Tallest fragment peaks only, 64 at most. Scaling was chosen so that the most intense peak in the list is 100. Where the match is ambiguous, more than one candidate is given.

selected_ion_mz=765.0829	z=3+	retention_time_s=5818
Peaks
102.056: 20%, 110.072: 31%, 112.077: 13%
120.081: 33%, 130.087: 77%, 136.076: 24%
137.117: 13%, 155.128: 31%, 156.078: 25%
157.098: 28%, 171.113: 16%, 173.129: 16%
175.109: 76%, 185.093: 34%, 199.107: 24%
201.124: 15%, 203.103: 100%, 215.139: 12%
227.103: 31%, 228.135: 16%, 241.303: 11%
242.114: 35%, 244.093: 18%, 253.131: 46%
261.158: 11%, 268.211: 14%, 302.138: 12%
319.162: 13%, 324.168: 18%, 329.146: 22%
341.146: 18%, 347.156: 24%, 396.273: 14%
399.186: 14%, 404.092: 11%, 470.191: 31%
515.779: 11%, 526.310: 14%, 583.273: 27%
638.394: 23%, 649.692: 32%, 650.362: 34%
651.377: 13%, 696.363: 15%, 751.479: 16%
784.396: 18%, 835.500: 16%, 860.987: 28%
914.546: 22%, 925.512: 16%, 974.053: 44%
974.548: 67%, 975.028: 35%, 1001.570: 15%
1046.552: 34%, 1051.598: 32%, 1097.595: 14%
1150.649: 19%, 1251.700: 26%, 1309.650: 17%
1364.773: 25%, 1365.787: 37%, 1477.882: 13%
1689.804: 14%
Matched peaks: 155.128 is y_1, 268.211 is y_2, 396.273 is y_3, 638.394 is y_5, 751.479 is y_6, 914.546 is y_7, 1051.598 is y_8, 526.310 is y_8(2+), 1150.649 is y_9, 1251.700 is y_10, 1477.882 is y_12, 860.987 is y_14(2+), 925.512 is y_15(2+), 974.053 is y_16(2+), 203.103 is b_2, 347.156 is b_4, 137.117 is y_1-18, 185.093 is b_2-18, 242.114 is b_3-18, 329.146 is b_4-18, 175.109 is a_2, 319.162 is a_4, 173.129 is int TV-28, 199.107 is int PE-28, 201.124 is int TV, 215.139 is int LT, 227.103 is int PE, 244.093 is int EN, 341.146 is int PEN, 470.191 is int PENE, 583.273 is int PENEI, 102.056 is immonium E, 110.072 is immonium H, 136.076 is immonium Y, 974.548 is y_16(2+) iso1
Best hit: TTGSPENEILTVHYLLEQIK[Label:13C(6)15N(2)] (0.99)
Calculated monoisotopic mass: 2292.2093 Da | Bond coverage: 14 of 19 | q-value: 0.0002 | From protein: Endoplasmic reticulum metallopeptidase 1 (ERMP1, Q7Z2K6)

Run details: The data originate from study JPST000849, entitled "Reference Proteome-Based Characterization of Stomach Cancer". The sample is from Homo sapiens. The sample: strain: SNU-16; material: cells; health: stomach cancer; fraction: fraction 6. enzyme=trypsin. Note that the data were acquired on Q Exactive with HCD fragmentation.